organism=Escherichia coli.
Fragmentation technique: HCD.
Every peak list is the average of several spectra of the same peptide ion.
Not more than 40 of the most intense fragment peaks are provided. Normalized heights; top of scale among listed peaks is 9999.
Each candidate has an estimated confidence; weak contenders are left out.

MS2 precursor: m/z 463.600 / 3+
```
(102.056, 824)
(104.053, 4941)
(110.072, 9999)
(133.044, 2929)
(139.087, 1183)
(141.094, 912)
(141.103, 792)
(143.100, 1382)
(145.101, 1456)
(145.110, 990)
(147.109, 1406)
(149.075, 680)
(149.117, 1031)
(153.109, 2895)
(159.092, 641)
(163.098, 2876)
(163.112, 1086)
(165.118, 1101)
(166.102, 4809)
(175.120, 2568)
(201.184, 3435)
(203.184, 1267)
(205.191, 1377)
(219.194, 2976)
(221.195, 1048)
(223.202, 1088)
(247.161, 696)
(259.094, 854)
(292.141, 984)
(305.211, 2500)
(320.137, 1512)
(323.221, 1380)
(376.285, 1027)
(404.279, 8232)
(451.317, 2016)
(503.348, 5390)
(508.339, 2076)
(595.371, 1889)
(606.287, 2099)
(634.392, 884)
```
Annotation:
- y1, 451.317
- y2, 508.339
- y3, 595.371
- b1, 404.279
- b2, 503.348
- b3, 634.392
- a1, 376.285
- immonium M, 104.053
- immonium C(cam), 133.044
- cleaved tag, 305.211
Call: [iTRAQ8plex]-VVMC[Carbamidomethyl]SGK[iTRAQ8plex]
ID confidence: 99%
Modified residues: an iTRAQ 8-plex tag on the N-terminus, carbamidomethylation on C4 and an iTRAQ 8-plex tag on K7
Chemical formula: C45[13C]14H105N15[15N]2O16S2
Organism: Escherichia coli